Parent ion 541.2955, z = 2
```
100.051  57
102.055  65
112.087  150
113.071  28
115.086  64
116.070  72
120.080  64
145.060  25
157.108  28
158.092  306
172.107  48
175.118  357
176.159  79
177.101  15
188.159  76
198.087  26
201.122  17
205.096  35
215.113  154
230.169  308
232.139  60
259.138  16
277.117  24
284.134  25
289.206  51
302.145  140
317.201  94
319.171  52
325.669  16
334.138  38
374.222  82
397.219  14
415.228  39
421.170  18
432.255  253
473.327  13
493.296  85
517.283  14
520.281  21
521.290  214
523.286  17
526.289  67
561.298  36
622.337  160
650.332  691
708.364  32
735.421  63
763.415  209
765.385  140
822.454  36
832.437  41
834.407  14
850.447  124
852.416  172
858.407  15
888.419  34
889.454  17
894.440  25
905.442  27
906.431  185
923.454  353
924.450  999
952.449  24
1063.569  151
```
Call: (+229.16)-SGFELSGR (99%)
Modified residues: a TMT 6/10/11-plex tag on the N-terminus; Formula: C44[13C]4H77N12[15N]O15; Precursor error: -0.2 ppm; Explained intensity: 61%; Backbone bonds with an ion: 7 of 7; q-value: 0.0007; Protein: dihydropyrimidinase (NEMVEDRAFT_v1g161336, A7RPQ7); Species: Nematostella vectensis; Measured neutral mass: 1080.576 Da; Order taken from the database: none
Fragment matches: [(102.055, "imm. E"), (112.087, "imm. R-NH3"), (120.080, "imm. F"), (145.060, "int(SG)"), (157.108, "y1-H2O"), (158.092, "y1-NH3"), (175.118, "y1"), (177.101, "int(GF-CO)"), (201.122, "int(LS)"), (205.096, "int(GF)"), (215.113, "y2-NH3"), (230.169, "whole tag"), (232.139, "y2"), (277.117, "int(FE)"), (289.206, "a1"), (302.145, "y3-NH3"), (317.201, "b1"), (319.171, "y3"), (334.138, "int(GFE)"), (374.222, "b2"), (415.228, "y4-NH3"), (432.255, "y4"), (493.296, "a3"), (521.290, "b3"), (561.298, "y5"), (622.337, "a4"), (650.332, "b4"), (708.364, "y6"), (735.421, "a5"), (763.415, "b5"), (765.385, "y7"), (822.454, "a6"), (832.437, "b6-H2O"), (850.447, "b6"), (889.454, "b7-H2O")]

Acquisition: This one is from Nematostella vectensis. The study defines the extracellular matrix proteome (matrisome) of the sea anemone Nematostella vectensis and how it changes across life stages. Decellularized mesoglea from planula larvae (3 dpf), primary polyps (10 dpf) and adults was analysed in biological triplicates by TMT9plex quantitative proteomics with high pH fractionation. The proteins had been digested by trypsin. Recorded on Q Exactive.